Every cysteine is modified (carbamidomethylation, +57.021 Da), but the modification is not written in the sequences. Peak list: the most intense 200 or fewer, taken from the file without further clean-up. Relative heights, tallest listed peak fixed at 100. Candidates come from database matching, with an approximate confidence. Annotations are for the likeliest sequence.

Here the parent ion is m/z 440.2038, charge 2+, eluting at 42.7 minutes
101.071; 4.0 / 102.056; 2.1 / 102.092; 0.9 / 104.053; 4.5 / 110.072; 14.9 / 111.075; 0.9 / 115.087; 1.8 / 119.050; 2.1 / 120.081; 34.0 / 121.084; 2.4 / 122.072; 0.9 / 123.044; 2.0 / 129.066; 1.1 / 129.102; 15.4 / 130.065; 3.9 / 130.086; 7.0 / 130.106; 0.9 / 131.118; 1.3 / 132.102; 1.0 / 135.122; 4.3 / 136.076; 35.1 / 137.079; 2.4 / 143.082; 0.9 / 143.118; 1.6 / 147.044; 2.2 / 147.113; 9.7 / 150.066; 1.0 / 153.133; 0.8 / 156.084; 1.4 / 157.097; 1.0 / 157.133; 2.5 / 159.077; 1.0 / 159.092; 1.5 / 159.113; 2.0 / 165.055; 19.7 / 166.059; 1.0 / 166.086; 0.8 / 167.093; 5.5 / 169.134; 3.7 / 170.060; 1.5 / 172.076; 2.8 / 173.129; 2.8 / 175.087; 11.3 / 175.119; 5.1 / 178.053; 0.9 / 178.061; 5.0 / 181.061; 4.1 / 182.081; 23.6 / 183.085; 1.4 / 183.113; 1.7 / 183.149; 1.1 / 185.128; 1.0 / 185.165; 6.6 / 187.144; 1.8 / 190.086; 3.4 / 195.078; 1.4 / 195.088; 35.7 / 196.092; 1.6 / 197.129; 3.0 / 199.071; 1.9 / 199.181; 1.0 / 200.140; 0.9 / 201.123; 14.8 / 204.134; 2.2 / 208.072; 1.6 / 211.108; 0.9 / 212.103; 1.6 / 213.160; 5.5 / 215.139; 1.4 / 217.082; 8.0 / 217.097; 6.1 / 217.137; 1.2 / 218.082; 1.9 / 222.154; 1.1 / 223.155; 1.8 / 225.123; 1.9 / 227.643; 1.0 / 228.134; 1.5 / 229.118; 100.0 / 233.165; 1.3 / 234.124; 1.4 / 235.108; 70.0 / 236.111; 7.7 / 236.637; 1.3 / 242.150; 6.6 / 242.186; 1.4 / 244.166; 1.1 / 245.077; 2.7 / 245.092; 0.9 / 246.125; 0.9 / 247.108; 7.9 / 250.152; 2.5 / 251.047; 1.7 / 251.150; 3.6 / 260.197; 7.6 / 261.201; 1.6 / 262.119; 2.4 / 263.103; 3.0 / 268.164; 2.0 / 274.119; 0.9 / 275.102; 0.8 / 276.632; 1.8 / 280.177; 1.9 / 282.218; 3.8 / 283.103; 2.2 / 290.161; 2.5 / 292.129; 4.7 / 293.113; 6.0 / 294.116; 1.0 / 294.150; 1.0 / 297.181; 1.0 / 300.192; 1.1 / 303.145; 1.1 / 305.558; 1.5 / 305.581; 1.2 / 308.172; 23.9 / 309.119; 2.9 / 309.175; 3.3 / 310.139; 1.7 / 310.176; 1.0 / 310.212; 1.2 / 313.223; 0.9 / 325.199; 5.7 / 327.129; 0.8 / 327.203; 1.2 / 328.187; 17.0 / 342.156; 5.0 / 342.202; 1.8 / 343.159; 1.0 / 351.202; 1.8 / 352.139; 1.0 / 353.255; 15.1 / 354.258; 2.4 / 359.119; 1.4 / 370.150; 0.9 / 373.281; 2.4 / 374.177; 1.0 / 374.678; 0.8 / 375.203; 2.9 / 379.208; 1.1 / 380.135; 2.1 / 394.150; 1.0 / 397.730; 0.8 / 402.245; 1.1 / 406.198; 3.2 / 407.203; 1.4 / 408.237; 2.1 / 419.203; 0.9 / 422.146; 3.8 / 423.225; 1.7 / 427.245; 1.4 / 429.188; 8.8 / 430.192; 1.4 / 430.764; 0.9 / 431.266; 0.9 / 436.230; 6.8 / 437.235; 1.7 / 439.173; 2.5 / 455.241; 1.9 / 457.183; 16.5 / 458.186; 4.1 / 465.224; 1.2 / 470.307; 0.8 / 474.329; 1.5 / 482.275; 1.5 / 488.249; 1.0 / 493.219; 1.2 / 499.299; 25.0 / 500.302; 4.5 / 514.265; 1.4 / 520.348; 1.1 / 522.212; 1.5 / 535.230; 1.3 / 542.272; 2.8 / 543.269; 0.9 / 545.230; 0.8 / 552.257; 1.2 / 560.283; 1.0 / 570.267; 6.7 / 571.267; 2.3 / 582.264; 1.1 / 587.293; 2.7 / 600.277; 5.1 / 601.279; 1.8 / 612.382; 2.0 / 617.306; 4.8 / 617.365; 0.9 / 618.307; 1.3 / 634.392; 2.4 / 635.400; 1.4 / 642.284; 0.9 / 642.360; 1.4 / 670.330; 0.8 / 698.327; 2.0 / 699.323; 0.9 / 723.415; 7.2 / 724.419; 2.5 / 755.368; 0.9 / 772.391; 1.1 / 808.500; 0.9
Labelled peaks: -
Potential peptides: no confident match

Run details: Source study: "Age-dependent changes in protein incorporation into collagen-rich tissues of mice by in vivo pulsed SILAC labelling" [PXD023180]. Taxon: Mus musculus. Recorded for this sample: treatment: pulsed SILAC heavy lysine diet. Protein cleavage by trypsin. The spectra were recorded with HCD fragmentation.